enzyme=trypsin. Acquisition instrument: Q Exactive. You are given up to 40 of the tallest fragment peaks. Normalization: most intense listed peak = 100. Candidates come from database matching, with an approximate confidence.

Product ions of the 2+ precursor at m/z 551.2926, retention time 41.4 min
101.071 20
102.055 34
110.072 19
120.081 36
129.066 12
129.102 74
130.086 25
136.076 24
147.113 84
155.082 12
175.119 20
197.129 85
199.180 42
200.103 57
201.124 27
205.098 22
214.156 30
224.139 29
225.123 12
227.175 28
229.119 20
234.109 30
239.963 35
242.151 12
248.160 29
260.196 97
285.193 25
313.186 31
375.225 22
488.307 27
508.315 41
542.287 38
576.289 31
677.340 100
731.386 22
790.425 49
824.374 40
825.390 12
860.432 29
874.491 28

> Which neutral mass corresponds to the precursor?
With 1.00728 as the proton mass, (m/z − 1.00728) × 2 = 1100.571 Da.

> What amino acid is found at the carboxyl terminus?
Lysine, symbol K.

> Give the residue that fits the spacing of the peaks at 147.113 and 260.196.
The peaks are 113.083 apart, matching leucine or isoleucine (L/I) with residue mass 113.084.

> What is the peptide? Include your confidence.
QLENELDLK
P(correct): 99%
Close rivals: none

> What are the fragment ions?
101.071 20 a1
102.055 34 imm E
110.072 19 ?
120.081 36 ?
129.066 12 ?
129.102 74 y1-18
130.086 25 y1-17
136.076 24 ?
147.113 84 y1
155.082 12 ?
175.119 20 ?
197.129 85 ?
199.180 42 ?
200.103 57 ?
201.124 27 ?
205.098 22 ?
214.156 30 a2
224.139 29 b2-18
225.123 12 b2-17
227.175 28 ?
229.119 20 ?
234.109 30 ?
239.963 35 ?
242.151 12 b2
248.160 29 ?
260.196 97 y2
285.193 25 ?
313.186 31 ?
375.225 22 y3
488.307 27 y4
508.315 41 ?
542.287 38 precursor-18^2+
576.289 31 ?
677.340 100 ?
731.386 22 y6
790.425 49 ?
824.374 40 b7-18
825.390 12 ?
860.432 29 y7
874.491 28 ?
Probably mixed in: GAALITAVAC(cam)R (2+, m/z 551.81): b2 129.066; y1 175.119; b3 200.103; b4 313.186; y5 576.289; y6 677.340; y7 790.425